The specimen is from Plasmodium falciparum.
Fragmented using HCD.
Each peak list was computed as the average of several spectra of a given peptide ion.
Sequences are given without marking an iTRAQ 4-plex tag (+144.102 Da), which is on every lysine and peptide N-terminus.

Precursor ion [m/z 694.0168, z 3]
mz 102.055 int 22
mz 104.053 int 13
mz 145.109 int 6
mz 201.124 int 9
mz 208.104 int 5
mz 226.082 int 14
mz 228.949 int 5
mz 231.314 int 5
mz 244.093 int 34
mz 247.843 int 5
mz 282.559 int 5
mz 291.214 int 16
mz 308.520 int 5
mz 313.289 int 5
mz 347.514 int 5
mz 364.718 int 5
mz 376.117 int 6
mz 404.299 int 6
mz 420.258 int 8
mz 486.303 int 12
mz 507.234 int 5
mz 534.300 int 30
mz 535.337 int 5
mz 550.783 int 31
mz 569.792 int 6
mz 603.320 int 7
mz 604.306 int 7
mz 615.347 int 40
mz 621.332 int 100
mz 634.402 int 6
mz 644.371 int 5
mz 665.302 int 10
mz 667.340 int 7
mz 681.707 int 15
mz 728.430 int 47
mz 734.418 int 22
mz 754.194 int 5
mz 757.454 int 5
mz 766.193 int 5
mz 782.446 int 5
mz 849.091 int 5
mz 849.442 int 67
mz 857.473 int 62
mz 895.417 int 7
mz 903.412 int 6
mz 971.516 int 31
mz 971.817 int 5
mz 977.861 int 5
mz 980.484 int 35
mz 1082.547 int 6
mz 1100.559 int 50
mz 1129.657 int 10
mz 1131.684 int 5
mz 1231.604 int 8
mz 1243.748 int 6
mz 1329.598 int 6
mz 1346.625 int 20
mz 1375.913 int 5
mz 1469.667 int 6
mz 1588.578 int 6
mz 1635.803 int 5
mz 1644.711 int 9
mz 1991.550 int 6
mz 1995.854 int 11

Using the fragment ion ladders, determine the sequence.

The neutral mass is 2079.029 Da for the 3+ precursor at m/z 694.0168.

Take water plus a proton (19.018) as the start and read the y series from the C-terminus:
y1 291.214: +272.196 = K(+144.10)
y2 420.258: +129.044 = E
y3 534.300: +114.042 = N
y4 621.332: +87.032 = S
y5 734.418: +113.086 = L/I
y6 849.442: +115.024 = D
y7 980.484: +131.042 = M
Taking the last y ion from MH+ leaves 1099.55 = a gap, not read here

The b series goes from the N-terminus, and its starting value is a proton (1.007):
b 486.303: +485.296 = a gap, not read here
b 615.347: +129.044 = E
b 728.430: +113.083 = L/I
b 857.473: +129.043 = E
b 971.516: +114.043 = N
b 1100.559: +129.043 = E
b 1231.604: +131.045 = M
b 1346.625: +115.021 = D

So far the sequence reads <485.296>ELENEMDLSNEK, with masses in place of the unread parts. Read L as L or I.

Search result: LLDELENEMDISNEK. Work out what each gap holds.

485.296 = (+144.10)-LLD (calculated 485.297)
Whole peptide: calculated 2079.029 Da, measured 2079.029.

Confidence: 0.99
Assignments:
ion	m/z
y4	621.33
y6	849.44
b6	857.47
b8	1100.56
b5	728.43
b4	615.35
y7	980.48
internal EN	244.09
b7	971.52
y3	534.30
immonium E	102.06
y5	734.42
b10	1346.63
y1	291.21
internal EN-H2O	226.08
immonium M	104.05
b3	486.30
internal IS	201.12
y2	420.26
b9	1231.60
y4-NH3	604.31
y4-H2O	603.32
internal EMD	376.12
b10-NH3	1329.60
b8-H2O	1082.55
whole tag	145.11
y14-NH3++	903.41